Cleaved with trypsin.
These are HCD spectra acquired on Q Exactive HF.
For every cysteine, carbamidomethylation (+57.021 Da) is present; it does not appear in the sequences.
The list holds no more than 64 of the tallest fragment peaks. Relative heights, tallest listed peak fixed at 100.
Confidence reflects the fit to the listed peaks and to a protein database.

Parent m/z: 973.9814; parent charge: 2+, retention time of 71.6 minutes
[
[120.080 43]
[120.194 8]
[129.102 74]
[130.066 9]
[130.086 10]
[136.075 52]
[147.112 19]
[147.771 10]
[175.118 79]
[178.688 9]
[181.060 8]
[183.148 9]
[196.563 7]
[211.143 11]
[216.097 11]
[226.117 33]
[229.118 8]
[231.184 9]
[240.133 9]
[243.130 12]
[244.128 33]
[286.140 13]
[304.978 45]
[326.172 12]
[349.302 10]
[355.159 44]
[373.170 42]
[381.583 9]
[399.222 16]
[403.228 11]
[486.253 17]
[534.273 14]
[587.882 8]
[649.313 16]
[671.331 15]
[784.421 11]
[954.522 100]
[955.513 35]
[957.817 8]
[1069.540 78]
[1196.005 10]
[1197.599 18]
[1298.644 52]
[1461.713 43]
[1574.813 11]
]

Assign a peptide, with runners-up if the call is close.
DKELYTQN[Deamidated]GILHMLDR
Confidence in the match: 98%

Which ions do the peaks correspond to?
136.08 immonium Y, 175.12 y1, 226.12 b2-18, 229.12 internal LD, 244.13 b2, 286.14 internal N[Deamidated]GI, 355.16 b3-18, 373.17 b3, 399.22 internal N[Deamidated]GIL, 403.23 y3, 486.25 b4, 534.27 y4, 649.31 b5, 671.33 y5, 784.42 y6, 954.52 y8, 1069.54 y9, 1197.60 y10, 1298.64 y11, 1461.71 y12, 1574.81 y13

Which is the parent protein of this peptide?
RNA polymerase II subunit A C-terminal domain phosphatase SSU72 (Ssu72, Q9CY97), residues 72 to 87.

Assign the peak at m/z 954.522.
m/z 954.522, ion y8, the last 8 residues (GILHMLDR), charge 1+.

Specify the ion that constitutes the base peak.
Ion: y8. m/z: 954.522. Corresponds to the last 8 residues (GILHMLDR), charge 1+.

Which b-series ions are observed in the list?
b2, b3, b4 and b5.